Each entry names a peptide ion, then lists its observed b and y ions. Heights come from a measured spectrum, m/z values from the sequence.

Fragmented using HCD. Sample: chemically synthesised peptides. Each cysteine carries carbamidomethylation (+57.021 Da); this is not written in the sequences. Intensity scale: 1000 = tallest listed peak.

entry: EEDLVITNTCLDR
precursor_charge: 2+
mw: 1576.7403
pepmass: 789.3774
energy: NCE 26
mz_values: [175.1190, 259.0925, 290.1459, 374.1194, 403.2299, 487.2035, 563.2606, 586.2719, 664.3083, 699.3560, 778.3512, 800.4036, 879.3989, 992.4830, 1091.5514, 1204.6354, 1319.6624]
intensity_values: [40, 50, 30, 190, 20, 220, 50, 220, 60, 60, 170, 20, 660, 1000, 320, 40, 60]
annotation: ["y1", "b2", "y2", "b3", "y3", "b4", "y4", "b5", "y5", "b6", "y6", "b7", "y7", "y8", "y9", "y10", "y11"]

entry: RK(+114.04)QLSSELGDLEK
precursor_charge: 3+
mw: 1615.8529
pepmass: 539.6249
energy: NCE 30
mz_values: [147.1128, 200.1268, 264.1561, 276.1554, 320.6981, 337.6896, 364.2141, 389.2395, 399.2463, 407.7301, 445.7269, 472.2514, 504.2664, 527.3049, 528.7935, 561.2878, 614.8177, 640.3889, 674.3719, 727.4210, 803.4146, 814.4530, 890.4465, 943.4955, 977.4786, 1090.5626]
intensity_values: [140, 10, 170, 140, 150, 80, 180, 210, 40, 60, 50, 120, 90, 380, 50, 1000, 40, 340, 820, 220, 340, 100, 690, 210, 350, 30]
annotation: ["y1", "b2²⁺", "b3²⁺", "y2", "b4²⁺", "y6²⁺", "b5²⁺", "y3", "b2", "b6²⁺", "y8²⁺", "b7²⁺", "y4", "b3", "b8²⁺", "y5", "b10²⁺", "b4", "y6", "b5", "y7", "b6", "y8", "b7", "y9", "y10"]

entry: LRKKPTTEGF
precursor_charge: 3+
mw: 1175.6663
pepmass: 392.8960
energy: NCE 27
mz_values: [166.0863, 223.1077, 270.1924, 362.7451, 398.2874, 413.2689, 477.7902, 506.3009, 526.3824]
intensity_values: [380, 110, 20, 20, 10, 70, 200, 1000, 20]
annotation: ["y1", "y2", "b2", "b6²⁺", "b3", "b7²⁺", "b8²⁺", "b9²⁺", "b4"]

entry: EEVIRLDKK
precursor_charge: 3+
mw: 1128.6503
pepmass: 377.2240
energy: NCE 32
mz_values: [138.1075, 147.1128, 259.0925, 275.2078, 330.2136, 386.7556, 390.2347, 436.2898, 500.8111, 503.3188, 659.4199, 772.5040]
intensity_values: [30, 920, 70, 1000, 410, 790, 80, 550, 70, 70, 70, 80]
annotation: ["y2²⁺", "y1", "b2", "y2", "y5²⁺", "y6²⁺", "y3", "y7²⁺", "y8²⁺", "y4", "y5", "y6"]